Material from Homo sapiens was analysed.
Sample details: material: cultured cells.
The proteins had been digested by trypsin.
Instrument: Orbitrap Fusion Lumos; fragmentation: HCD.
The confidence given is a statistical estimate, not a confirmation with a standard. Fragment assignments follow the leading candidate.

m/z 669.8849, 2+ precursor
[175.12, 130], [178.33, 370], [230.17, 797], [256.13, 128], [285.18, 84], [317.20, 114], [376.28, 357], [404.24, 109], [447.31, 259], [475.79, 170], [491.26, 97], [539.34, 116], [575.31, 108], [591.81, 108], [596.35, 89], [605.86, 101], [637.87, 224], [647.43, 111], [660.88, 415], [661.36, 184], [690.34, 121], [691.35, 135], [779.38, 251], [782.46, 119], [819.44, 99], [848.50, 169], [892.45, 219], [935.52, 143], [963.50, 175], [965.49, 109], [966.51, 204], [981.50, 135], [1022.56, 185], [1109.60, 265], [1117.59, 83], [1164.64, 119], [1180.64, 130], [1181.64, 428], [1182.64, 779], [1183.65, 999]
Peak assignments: 230.17 is tag ion, 317.20 is b1, 376.28 is y1, 404.24 is b2, 447.31 is y2, 491.26 is b3, 647.43 is y4, 660.88 is prec-H2O^2, 661.36 is prec-NH3^2, 779.38 is b7, 848.50 is y7, 892.45 is b8, 963.50 is b9, 1022.56 is y9
Hits:
1. [+229.1629]-SSSGGSSLAK[+229.1629] | 0.99
Modifications: a TMT 6/10/11-plex tag on the N-terminus and a TMT 6/10/11-plex tag on K10
Elemental formula: C50[13C]8H101N13[15N]2O20
Mass error: -0.3 ppm
Intensity explained: 39%
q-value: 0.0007
Source protein: ATP-dependent DNA helicase Q5 (RECQL5, O94762)
Organism: Homo sapiens
Precursor neutral mass: 1337.755 Da
Order not fixed by the main ion series: G4-S6